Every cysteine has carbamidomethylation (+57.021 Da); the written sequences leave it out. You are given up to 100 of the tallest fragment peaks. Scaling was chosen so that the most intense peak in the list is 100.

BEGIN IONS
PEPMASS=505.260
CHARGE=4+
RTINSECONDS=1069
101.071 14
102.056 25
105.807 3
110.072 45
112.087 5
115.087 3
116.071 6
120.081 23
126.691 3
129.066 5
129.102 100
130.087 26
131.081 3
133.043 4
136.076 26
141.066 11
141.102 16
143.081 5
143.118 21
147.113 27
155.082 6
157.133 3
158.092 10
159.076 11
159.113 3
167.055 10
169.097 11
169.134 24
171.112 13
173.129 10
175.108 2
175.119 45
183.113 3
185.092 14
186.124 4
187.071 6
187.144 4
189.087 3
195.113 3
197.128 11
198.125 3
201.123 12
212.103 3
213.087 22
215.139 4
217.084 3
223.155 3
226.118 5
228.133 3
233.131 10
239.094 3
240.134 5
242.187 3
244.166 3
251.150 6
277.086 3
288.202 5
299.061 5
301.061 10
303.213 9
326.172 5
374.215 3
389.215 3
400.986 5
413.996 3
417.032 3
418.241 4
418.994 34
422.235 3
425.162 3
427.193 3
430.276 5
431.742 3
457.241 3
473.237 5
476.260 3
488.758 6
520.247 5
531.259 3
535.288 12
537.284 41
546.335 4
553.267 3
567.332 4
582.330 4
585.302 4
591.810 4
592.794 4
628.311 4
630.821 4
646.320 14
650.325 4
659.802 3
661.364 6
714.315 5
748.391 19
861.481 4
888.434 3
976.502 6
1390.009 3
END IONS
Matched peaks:
| m/z | ion |
|---|---|
| 147.113 | y1 |
| 303.213 | y2 |
| 418.241 | y3 |
| 546.335 | y4 |
| 661.364 | y5 |
| 748.391 | y6 |
| 861.481 | y7 |
| 976.502 | y8 |
| 488.758 | y8(2+) |
| 326.172 | y8(3+) |
| 537.284 | y9(2+) |
| 242.187 | b2 |
| 389.215 | b3 |
| 195.113 | b3(2+) |
| 646.320 | b5 |
| 473.237 | b8(2+) |
| 129.102 | y1-H2O |
| 130.087 | y1-NH3 |
| 422.235 | y7-H2O(2+) |
| 592.794 | y10-H2O(2+) |
| 628.311 | b5-H2O |
| 101.071 | imm Q |
| 102.056 | imm E |
| 112.087 | imm R-NH3 |
Rank 1: KLM[Oxidation]EQLGEPDLSDKDRK - very strong
Elemental formula: C84H144N24O31S | Protein: Acetyl-CoA carboxylase 2 (ACACB, O00763) | Position in protein: 2257-2273

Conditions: The sample analysed here came from Homo sapiens. Sample details: material: breast tissue section, tumor-distant; clinical group: breast adenocarcinoma; method: label-free LC-MS/MS, Q Exactive. Peptides were generated by digestion with trypsin. Precursors were fragmented using HCD.